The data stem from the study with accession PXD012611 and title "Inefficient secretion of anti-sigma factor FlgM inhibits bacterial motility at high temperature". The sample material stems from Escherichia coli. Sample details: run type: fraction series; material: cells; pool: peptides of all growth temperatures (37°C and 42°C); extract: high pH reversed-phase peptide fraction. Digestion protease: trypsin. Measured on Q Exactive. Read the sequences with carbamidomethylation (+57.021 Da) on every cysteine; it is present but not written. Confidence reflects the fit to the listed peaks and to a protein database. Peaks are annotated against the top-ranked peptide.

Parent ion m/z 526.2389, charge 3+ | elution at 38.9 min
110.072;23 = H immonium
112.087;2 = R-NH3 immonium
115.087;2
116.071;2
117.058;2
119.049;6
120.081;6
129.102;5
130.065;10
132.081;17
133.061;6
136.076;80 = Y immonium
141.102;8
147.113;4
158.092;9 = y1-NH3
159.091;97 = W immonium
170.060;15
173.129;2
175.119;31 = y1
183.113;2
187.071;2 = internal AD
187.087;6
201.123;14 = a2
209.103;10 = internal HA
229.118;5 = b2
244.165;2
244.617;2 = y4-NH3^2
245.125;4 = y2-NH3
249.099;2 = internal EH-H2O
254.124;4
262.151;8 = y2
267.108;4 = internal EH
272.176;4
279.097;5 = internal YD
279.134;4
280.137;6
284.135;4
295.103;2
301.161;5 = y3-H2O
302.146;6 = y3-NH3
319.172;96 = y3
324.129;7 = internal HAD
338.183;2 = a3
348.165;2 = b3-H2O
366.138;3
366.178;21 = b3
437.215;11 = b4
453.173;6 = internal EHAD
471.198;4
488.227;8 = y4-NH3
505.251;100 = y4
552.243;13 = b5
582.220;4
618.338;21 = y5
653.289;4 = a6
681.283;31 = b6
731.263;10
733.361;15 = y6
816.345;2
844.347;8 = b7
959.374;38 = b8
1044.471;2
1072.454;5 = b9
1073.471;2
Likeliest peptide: VEHADEYDLWGSR
Probability: 99%
Next best: n/a
Modified residues: none
Precursor error: -0.3 ppm
Backbone bonds with an ion: 11 of 12
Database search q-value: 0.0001
Species: Escherichia coli
Neutral mass: 1575.695 Da